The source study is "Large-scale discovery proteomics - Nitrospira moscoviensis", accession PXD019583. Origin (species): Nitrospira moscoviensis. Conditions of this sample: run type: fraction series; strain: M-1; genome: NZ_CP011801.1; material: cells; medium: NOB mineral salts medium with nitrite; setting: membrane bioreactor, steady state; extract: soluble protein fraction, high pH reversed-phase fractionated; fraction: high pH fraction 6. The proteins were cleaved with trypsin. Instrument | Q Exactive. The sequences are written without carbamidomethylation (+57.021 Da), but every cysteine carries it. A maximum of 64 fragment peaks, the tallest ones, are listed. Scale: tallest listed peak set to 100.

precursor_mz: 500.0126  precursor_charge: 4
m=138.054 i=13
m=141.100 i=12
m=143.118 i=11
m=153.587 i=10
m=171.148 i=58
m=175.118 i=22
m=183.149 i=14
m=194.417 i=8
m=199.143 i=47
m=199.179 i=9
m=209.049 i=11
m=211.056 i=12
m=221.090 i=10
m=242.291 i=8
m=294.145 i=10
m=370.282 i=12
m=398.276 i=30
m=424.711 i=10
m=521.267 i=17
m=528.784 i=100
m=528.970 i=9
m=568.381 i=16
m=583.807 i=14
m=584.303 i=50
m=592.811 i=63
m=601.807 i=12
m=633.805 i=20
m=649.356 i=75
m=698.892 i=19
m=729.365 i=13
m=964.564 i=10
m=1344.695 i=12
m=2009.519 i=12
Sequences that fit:
  KVAVIGYGSQGHAHALNM[Oxidation]K, 90%
Elemental formula: C87H141N27O25S; Bond coverage: 6 of 18; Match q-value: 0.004; Protein's organism: Nitrospira moscoviensis; Observed mass: 1996.021 Da; Order taken from the database: K1-V4, I5-G6, G8-A13, H14-A15, L16-N17, M18-K19
Interpreted peaks:
398.276	b4
633.805	y12++
521.267	y4
568.381	b6
729.365	y6
370.282	a4
141.100	b3-H2O++
294.145	y2